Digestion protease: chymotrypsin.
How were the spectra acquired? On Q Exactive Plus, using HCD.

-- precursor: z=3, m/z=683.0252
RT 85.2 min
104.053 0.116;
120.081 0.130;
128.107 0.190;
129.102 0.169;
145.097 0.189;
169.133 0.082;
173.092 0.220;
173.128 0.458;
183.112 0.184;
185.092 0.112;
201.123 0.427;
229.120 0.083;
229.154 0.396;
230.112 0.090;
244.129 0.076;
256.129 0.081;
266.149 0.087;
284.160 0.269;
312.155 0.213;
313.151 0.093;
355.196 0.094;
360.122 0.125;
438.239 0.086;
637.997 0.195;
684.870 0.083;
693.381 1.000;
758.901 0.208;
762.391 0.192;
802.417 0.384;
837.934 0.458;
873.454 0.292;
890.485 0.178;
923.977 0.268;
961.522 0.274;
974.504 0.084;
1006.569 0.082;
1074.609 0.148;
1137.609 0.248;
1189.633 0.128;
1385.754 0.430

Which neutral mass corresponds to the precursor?
By the relation M = (m/z − 1.00728) × 3, M is 2046.054 Da.

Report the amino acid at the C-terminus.
Methionine, M.

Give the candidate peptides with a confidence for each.
VTTAASMPVDIAKTRIQNM - confident, 99%

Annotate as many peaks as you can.
693.381 y12^2, 837.934 y15^2, 173.128 a2, 1385.754 y12, 201.123 b2, 802.417 y14^2, 873.454 y16^2, 961.522 y8, 284.160 b3-H2O, 923.977 y17^2, 173.092 internal TA, 312.155 internal PVD, 758.901 y13^2, 762.391 y6, 145.097 internal TA-CO, 183.112 b2-H2O, 890.485 y7, 1074.609 y9, 1189.633 y10, 104.053 Imm-M, 355.196 b4-H2O, 230.112 internal AAS, 974.504 y18^2, 229.120 internal DI, 244.129 internal TAA

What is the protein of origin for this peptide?
Mitochondrial 2-oxoglutarate/malate carrier protein (SLC25A11, Q02978), residues 232 to 250.

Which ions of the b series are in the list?
b2.